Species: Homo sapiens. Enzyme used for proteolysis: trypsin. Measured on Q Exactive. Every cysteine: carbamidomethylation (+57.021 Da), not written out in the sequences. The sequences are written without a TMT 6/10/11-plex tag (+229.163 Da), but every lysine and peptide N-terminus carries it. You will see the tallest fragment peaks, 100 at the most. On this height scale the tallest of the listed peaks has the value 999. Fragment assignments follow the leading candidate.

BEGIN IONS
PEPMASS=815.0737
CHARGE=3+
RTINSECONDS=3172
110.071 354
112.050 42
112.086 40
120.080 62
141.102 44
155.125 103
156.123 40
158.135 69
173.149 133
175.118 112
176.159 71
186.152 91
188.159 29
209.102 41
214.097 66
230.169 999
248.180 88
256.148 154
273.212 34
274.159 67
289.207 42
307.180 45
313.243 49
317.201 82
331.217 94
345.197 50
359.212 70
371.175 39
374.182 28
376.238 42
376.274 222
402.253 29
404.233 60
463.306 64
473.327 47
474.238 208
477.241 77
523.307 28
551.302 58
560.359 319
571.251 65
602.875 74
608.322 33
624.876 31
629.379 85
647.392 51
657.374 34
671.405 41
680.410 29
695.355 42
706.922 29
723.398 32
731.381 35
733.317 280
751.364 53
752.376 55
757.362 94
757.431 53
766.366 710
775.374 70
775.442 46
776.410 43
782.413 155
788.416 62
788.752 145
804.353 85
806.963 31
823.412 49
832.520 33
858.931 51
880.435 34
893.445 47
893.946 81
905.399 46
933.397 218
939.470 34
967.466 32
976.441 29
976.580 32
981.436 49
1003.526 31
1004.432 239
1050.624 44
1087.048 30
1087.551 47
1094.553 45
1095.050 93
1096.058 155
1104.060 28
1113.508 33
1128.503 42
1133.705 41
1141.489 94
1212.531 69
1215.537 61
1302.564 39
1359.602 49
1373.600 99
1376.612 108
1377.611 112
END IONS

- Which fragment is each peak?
  376.274 (y1), 463.306 (y2), 560.359 (y3), 359.212 (b1), 474.238 (b2), 733.317 (b5), 804.353 (b6), 933.397 (b7), 1004.432 (b8), 1141.489 (b9), 571.251 (b9^2), 1212.531 (b10), 1359.602 (b11), 858.931 (b12^2), 629.379 (y4-H3PO4), 1133.705 (y6-H3PO4), 602.875 (y7-H3PO4^2), 671.405 (y8-H3PO4^2), 706.922 (y9-H3PO4^2), 806.963 (y11-H3PO4^2), 893.445 (b13-H3PO4^2), 331.217 (a1), 905.399 (a7), 976.441 (a8), 782.413 (prec-H3PO4^3), 110.071 (imm. H), 120.080 (imm. F), 230.169 (cleaved tag), 893.946 (b13-H3PO4^2 iso1)

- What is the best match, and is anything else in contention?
  EDSGDAEAHAFKS[+79.9663]PSK
Confidence: confident

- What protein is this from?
  Bromodomain-containing protein 7 (BRD7, Q9NPI1), residues 277 to 292.

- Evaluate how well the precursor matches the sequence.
  Calc. m/z 815.0752, error -1.8 ppm.